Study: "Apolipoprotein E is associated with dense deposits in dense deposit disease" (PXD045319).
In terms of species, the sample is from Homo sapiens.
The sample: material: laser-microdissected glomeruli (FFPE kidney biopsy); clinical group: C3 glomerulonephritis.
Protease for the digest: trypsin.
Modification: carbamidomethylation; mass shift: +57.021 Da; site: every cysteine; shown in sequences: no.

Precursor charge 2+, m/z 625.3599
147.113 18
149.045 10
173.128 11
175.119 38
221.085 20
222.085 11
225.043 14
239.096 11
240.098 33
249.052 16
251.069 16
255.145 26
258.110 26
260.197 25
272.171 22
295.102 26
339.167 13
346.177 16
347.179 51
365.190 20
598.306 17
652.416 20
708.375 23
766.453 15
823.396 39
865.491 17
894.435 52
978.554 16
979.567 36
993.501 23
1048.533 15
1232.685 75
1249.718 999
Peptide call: NRNVNPVALPR
Probability correct: 0.90
Modified residues: none
Explained intensity: 67%
Taxon: Homo sapiens
Fragment assignments: 175.119 y(1), 255.145 y(2)-NH3, 272.171 y(2), 598.306 b(5), 652.416 y(6), 766.453 y(7), 978.554 b(9), 979.567 y(9), 1249.718 prec